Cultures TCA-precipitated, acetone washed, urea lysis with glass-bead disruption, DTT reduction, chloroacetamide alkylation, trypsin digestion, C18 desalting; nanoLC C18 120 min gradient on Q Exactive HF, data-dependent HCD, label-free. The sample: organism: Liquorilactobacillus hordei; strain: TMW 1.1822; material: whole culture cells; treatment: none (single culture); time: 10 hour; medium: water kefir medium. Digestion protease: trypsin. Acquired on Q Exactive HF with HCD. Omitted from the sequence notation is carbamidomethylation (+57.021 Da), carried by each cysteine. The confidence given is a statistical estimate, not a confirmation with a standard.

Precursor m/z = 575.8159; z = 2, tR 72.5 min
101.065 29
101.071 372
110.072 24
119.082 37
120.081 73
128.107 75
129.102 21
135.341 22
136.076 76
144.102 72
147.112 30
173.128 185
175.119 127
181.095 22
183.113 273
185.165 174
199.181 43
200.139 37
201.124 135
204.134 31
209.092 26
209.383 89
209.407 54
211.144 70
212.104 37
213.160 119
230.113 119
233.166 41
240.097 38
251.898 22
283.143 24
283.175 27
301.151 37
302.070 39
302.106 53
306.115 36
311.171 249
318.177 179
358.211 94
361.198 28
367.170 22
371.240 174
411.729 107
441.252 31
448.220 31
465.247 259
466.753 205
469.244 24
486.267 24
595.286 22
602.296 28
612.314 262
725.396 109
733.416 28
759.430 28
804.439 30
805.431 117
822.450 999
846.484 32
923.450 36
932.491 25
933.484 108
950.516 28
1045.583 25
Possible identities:
1. VTQPLFFNGK (near certain, 99%)
Mods: none | Precursor error: -0.9 ppm | Intensity explained: 66% | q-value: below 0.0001 | Protein's organism: Liquorilactobacillus hordei
Explained peaks:
* 101.07 = imm. Q
* 120.08 = imm. F
* 129.10 = y1-H2O
* 147.11 = y1
* 173.13 = a2
* 183.11 = b2-H2O
* 201.12 = b2
* 204.13 = y2
* 211.14 = int PL
* 212.10 = int TQ-H2O
* 230.11 = int TQ
* 301.15 = y3-NH3
* 311.17 = b3-H2O
* 318.18 = y3
* 358.21 = int PLF
* 411.73 = y7++
* 448.22 = y4-NH3
* 465.25 = y4
* 486.27 = int QPLF
* 595.29 = y5-NH3
* 612.31 = y5
* 725.40 = y6
* 805.43 = y7-NH3
* 822.45 = y7
* 933.48 = y8-NH3
* 950.52 = y8